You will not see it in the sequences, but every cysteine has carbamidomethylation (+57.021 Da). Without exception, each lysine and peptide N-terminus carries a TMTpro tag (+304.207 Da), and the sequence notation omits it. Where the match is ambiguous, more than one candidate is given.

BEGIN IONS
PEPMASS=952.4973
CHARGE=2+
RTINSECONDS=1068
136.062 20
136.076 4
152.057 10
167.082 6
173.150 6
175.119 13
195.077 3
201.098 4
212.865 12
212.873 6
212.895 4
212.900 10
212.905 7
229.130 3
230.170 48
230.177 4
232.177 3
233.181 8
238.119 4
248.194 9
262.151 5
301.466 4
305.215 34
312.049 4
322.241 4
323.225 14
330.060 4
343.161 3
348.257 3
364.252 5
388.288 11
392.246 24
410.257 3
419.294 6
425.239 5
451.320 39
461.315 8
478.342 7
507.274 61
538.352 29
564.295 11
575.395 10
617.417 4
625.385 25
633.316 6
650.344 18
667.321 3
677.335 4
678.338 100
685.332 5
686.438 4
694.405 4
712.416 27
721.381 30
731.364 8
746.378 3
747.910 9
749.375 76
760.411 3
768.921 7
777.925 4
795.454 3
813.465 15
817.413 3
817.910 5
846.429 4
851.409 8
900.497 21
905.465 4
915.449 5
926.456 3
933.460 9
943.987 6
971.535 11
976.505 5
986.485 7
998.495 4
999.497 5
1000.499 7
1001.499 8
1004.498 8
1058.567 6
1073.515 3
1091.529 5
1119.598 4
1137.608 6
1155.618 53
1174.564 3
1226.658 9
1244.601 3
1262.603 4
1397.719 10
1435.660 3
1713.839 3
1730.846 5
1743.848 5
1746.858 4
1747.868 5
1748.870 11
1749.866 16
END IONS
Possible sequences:
1) SDGNAPSASTSSSK - 0.99
Modifications: only the fixed ones
Mass error: +1.1 ppm
Protein: RNA-binding protein 15 (Rbm15, Q0VBL3)
Protein positions: 750-763
Protein's organism: Mus musculus
Residues the ladder does not order: none
Peak assignments: 678.34 -> b4 | 749.38 -> b5 | 507.27 -> b2 | 1155.62 -> y9 | 451.32 -> y1 | 305.22 -> tag ion | 721.38 -> a5 | 538.35 -> y2 | 712.42 -> y4 | 625.39 -> y3 | 392.25 -> b1 | 900.50 -> y6 | 650.34 -> a4 | 813.47 -> y5 | 564.30 -> b3 | 971.54 -> y7 | 1397.72 -> y12 | 1226.66 -> y10 | 933.46 -> b7 | 731.36 -> b5-H2O | 1004.50 -> b8 | 986.49 -> b8-H2O | 943.99 -> precursor-NH3 2+ | 1058.57 -> y8 | 1137.61 -> y9-H2O | 915.45 -> b7-H2O | 976.51 -> a8 | 1091.53 -> b9 | 364.25 -> a1 | 694.41 -> y4-H2O | 905.47 -> a7 | 846.43 -> b6 | 1435.66 -> b13-H2O | 343.16 -> PSAS internal | 1073.52 -> b9-H2O | 1174.56 -> b10-H2O | 795.45 -> y5-H2O

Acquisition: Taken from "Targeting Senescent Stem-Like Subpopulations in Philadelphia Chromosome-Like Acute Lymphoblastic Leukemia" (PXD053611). Taxonomy: Mus musculus. Sample details: run type: fraction series; material: leukemia cells from xenograft; health: CRLF2-rearranged Ph-like B-cell acute lymphoblastic leukemia; treatment: ruxolitinib in vivo; extract: TiO2 phosphopeptide enrichment; mixed channels: ruxolitinib 0, 3, 7, 28, 56 days in two xenograft models; fraction: 15. For digestion, trypsin was used. Note that the data were acquired on Q Exactive HF with HCD fragmentation.